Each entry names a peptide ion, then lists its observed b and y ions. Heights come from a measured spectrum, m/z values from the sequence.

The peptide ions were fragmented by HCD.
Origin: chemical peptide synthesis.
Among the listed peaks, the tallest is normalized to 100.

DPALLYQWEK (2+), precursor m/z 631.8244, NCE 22
147.113; 10 [y_1],
213.087; 17 [b_2],
276.155; 6 [y_2],
284.124; 75 [b_3],
397.208; 72 [b_4],
433.724; 2 [y_6++],
462.235; 14 [y_3],
510.292; 52 [b_5],
525.785; 5 [y_8++],
574.311; 15 [y_9++],
590.293; 17 [y_4],
673.356; 11 [b_6],
753.357; 79 [y_5],
801.414; 7 [b_7],
866.441; 100 [y_6],
979.525; 35 [y_7],
987.493; 4 [b_8],
1050.562; 14 [y_8],
1116.536; 7 [b_9]

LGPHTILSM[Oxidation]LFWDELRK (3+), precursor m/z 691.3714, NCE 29
147.113; 15 [y_1],
330.687; 5 [y_5++],
405.224; 8 [b_4],
416.298; 11 [y_3],
423.727; 23 [y_6++],
483.758; 33 [b_9++],
497.261; 26 [y_7++],
540.299; 17 [b_10++],
545.341; 22 [y_4],
553.803; 6 [y_8++],
619.356; 13 [b_6],
660.367; 56 [y_5],
670.837; 7 [y_10++],
727.379; 6 [y_11++],
732.440; 16 [b_7],
819.472; 9 [b_8],
834.445; 16 [y_13++],
846.447; 100 [y_6],
885.450; 6 [b_15++],
966.508; 52 [b_9],
993.515; 41 [y_7],
1079.592; 22 [b_10],
1106.599; 16 [y_8],
1226.660; 8 [b_11]

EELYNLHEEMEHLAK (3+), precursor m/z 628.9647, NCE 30
147.113; 8 [y_1],
218.150; 14 [y_2],
259.092; 15 [b_2],
331.234; 7 [y_3],
372.177; 2 [b_3],
468.293; 9 [y_4],
562.264; 42 [y_9++],
597.336; 6 [y_5],
618.806; 23 [y_10++],
649.283; 4 [b_5],
675.827; 72 [y_11++],
728.376; 7 [y_6],
757.359; 100 [y_12++],
813.901; 47 [y_13++],
857.419; 10 [y_7],
878.422; 2 [y_14++],
986.461; 24 [y_8],
1123.520; 16 [y_9],
1236.604; 1 [y_10]

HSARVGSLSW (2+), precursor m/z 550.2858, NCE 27
205.097; 42 [y_1],
225.098; 38 [b_2],
292.129; 56 [y_2],
296.135; 2 [b_3],
348.183; 7 [b_7++],
404.725; 33 [b_8++],
448.241; 94 [b_9++],
452.236; 6 [b_4],
549.267; 2 [y_5],
551.305; 5 [b_5],
608.326; 4 [b_6],
648.335; 2 [y_6],
695.358; 7 [b_7],
804.436; 5 [y_7],
808.442; 44 [b_8],
875.473; 45 [y_8],
895.474; 41 [b_9],
962.505; 100 [y_9]

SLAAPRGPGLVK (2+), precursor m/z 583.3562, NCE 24
147.113; 67 [y_1],
201.123; 48 [b_2],
246.181; 40 [y_2],
272.160; 60 [b_3],
343.198; 29 [b_4],
412.261; 22 [y_8++],
447.780; 29 [y_9++],
460.769; 19 [b_10++],
483.298; 77 [y_10++],
510.303; 12 [b_11++],
513.340; 2 [y_5],
539.840; 9 [y_11++],
570.361; 3 [y_6],
596.352; 7 [b_6],
653.373; 3 [b_7],
807.447; 6 [b_9],
823.515; 87 [y_8],
894.552; 25 [y_9],
920.531; 68 [b_10],
965.589; 57 [y_10],
1019.600; 100 [b_11]

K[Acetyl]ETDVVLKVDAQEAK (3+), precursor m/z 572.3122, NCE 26
147.113; 6 [y_1],
218.150; 13 [y_2],
300.155; 18 [b_2],
347.193; 1 [y_3],
401.203; 5 [b_3],
444.743; 10 [y_8++],
501.285; 10 [y_9++],
516.230; 6 [b_4],
527.811; 3 [b_9++],
546.288; 9 [y_5],
550.819; 7 [y_10++],
585.324; 3 [b_10++],
600.353; 17 [y_11++],
615.298; 9 [b_5],
657.867; 9 [y_12++],
661.315; 15 [y_6],
708.391; 100 [y_13++],
714.367; 12 [b_6],
749.393; 6 [b_13++],
760.384; 29 [y_7],
772.912; 35 [y_14++],
784.912; 3 [b_14++],
827.451; 6 [b_7],
888.479; 12 [y_8],
1001.563; 7 [y_9],
1100.631; 1 [y_10]

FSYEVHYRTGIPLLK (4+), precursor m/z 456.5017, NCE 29
147.113; 26 [y_1],
235.108; 10 [b_2],
235.670; 6 [y_4++],
260.197; 12 [y_2],
373.281; 1 [y_3],
398.171; 1 [b_3],
399.908; 8 [y_10+++],
432.931; 7 [y_11+++],
449.298; 4 [y_8++],
451.891; 3 [b_11+++],
470.334; 16 [y_4],
475.945; 4 [y_12+++],
530.300; 60 [y_13+++],
530.829; 27 [y_9++],
559.310; 100 [y_14+++],
599.359; 45 [y_10++],
620.791; 7 [b_10++],
648.893; 47 [y_11++],
677.333; 14 [b_11++],
713.414; 89 [y_12++],
725.859; 5 [b_12++],
741.487; 2 [y_7],
782.401; 3 [b_13++],
794.946; 6 [y_13++],
1060.651; 2 [y_9]

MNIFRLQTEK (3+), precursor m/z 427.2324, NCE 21
147.113; 2 [y_1],
246.091; 15 [b_2],
359.175; 2 [b_3],
377.203; 2 [y_3],
387.727; 4 [y_6++],
461.261; 27 [y_7++],
517.803; 58 [y_8++],
574.825; 100 [y_9++],
921.515; 1 [y_7]

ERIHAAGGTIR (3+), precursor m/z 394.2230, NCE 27
175.119; 15 [y_1],
268.651; 98 [b_4++],
286.151; 6 [b_2],
287.669; 3 [y_6++],
288.203; 3 [y_2],
304.169; 57 [b_5++],
323.188; 1 [y_7++],
339.688; 17 [b_6++],
368.198; 5 [b_7++],
389.251; 3 [y_3],
391.717; 3 [y_8++],
396.709; 3 [b_8++],
399.235; 7 [b_3],
446.272; 15 [y_4],
447.233; 1 [b_9++],
503.294; 100 [y_5],
536.294; 58 [b_4],
574.331; 73 [y_6],
607.331; 6 [b_5],
645.368; 23 [y_7]